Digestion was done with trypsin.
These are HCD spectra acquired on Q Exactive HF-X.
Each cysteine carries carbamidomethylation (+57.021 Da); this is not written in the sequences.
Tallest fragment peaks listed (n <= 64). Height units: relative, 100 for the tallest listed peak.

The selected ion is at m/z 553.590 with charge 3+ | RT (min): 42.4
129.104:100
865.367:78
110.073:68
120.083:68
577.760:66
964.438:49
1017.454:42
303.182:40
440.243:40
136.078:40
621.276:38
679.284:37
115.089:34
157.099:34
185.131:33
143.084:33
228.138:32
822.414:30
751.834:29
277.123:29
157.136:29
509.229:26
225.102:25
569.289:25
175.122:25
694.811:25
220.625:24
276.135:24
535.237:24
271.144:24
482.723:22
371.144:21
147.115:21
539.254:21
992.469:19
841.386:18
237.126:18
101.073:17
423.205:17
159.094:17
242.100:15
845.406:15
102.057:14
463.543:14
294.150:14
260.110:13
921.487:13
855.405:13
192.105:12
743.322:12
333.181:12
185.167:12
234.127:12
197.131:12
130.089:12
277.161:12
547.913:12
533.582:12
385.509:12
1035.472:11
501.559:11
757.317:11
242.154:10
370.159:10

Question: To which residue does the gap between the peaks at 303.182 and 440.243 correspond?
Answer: The two peaks differ by 137.061; this matches histidine (H), residue mass 137.059.

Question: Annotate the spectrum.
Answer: Imm-E 102.06, Imm-H 110.07, Imm-F 120.08, a1 129.10, b1 157.10, y1 175.12, y4(2+) 220.63, internal-SH 225.10, b2 271.14, internal-FE 277.12, y3 303.18, y7(2+) 423.21, y4 440.24, y12(3+) 463.54, y13(3+) 501.56, y9(2+) 509.23, prec-17(3+) 547.91, y5 569.29, y10(2+) 577.76, y11(2+) 621.28, y12(2+) 694.81, y13-17(2+) 743.32, y13(2+) 751.83, y7 845.41, y9 1017.45

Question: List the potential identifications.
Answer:
1. [Carbamyl]-LNFSHGDFEEHGAR, probability 0.90